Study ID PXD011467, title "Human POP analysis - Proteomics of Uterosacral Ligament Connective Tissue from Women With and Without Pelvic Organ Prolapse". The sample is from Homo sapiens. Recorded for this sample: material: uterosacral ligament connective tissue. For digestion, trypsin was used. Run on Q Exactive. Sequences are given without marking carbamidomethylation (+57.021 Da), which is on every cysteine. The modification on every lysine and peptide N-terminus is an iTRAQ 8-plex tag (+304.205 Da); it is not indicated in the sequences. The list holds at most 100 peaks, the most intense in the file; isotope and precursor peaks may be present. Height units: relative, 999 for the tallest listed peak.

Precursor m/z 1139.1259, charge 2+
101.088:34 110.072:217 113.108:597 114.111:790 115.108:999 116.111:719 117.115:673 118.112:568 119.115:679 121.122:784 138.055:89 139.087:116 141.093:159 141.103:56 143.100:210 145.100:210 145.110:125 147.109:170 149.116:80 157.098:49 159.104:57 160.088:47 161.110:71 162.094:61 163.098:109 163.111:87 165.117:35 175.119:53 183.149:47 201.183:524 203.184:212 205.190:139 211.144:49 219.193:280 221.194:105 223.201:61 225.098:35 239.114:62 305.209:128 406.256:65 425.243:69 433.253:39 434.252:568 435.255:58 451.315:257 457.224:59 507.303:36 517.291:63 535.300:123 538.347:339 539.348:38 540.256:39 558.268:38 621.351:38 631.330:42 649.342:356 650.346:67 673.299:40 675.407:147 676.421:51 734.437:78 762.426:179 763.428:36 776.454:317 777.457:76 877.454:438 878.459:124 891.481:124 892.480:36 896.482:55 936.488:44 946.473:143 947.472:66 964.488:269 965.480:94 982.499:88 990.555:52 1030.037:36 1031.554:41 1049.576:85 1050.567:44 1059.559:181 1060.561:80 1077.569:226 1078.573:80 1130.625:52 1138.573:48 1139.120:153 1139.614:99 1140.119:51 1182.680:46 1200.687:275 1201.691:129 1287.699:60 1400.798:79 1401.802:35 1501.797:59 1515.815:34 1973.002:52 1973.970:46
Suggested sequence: ETNLDSLPLVDTHSK (99%)
PTMs: only the fixed ones
Calculated mass: 2276.2473 Da
Bonds covered: 13 of 14
Species: Homo sapiens
Residues whose order the peaks leave open: P8-L9
What each peak is: 110.072 is Imm-H, 113.108 is reporter, 114.111 is reporter, 115.108 is reporter, 116.111 is reporter, 117.115 is reporter, 118.112 is reporter, 119.115 is reporter, 121.122 is reporter, 183.149 is internal-LP-28, 211.144 is internal-LP, 225.098 is internal-HS, 239.114 is internal-TH, 305.209 is cleaved tag, 406.256 is a(1), 434.252 is b(1), 435.255 is b(1) iso1, 451.315 is y(1), 507.303 is a(2), 517.291 is b(2)-18, 535.300 is b(2), 538.347 is y(2), 539.348 is y(2) iso1, 621.351 is a(3), 631.330 is b(3)-18, 649.342 is b(3), 650.346 is b(3) iso1, 675.407 is y(3), 762.426 is b(4), 763.428 is b(4) iso1, 776.454 is y(4), 777.457 is y(4) iso1, 877.454 is b(5), 878.459 is b(5) iso1, 891.481 is y(5), 892.480 is y(5) iso1, 936.488 is a(6), 946.473 is b(6)-18, 947.472 is b(6)-18 iso1, 964.488 is b(6), 990.555 is y(6), 1049.576 is a(7), 1059.559 is b(7)-18, 1060.561 is b(7)-18 iso1, 1077.569 is b(7), 1078.573 is b(7) iso1, 1130.625 is parent-17^2+, 1139.120 is parent^2+, 1139.614 is parent^2+ iso1, 1140.119 is parent^2+ iso2, 1182.680 is y(8)-18, 1200.687 is y(8), 1201.691 is y(8) iso1, 1287.699 is b(9), 1400.798 is y(10), 1401.802 is y(10) iso1, 1501.797 is b(11), 1515.815 is y(11)